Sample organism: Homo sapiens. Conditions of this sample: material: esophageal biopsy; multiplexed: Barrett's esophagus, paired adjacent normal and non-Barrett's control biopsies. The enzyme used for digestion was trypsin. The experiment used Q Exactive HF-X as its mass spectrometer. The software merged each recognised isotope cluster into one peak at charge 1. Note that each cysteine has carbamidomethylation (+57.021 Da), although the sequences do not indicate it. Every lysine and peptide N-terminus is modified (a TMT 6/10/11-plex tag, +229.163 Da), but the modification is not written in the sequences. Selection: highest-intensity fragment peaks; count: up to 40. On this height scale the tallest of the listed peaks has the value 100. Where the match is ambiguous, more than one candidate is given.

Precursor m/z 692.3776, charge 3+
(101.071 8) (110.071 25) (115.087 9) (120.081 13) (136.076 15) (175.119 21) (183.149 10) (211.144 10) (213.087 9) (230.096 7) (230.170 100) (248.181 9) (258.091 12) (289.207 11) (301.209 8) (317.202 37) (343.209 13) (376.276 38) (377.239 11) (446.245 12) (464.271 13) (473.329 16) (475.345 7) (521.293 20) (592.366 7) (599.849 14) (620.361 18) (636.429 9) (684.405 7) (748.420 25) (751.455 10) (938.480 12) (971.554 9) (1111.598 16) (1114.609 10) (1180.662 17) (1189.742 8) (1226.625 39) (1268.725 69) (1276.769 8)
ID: SFGVQPCVSTVLVEPAR (0.99)
Modifications: only the fixed ones; Formula: C89[13C]4H152N23[15N]O27S; Precursor error: +1.2 ppm; Bonds covered: 9 of 16; Taxon: Homo sapiens
Labelled peaks:
101.071	immonium Q
120.081	immonium F
175.119	y1
230.170	tag ion
289.207	a1
317.202	b1
343.209	y3
464.271	b2
521.293	b3
592.366	a4
620.361	b4
684.405	y6
748.420	b5
971.554	y9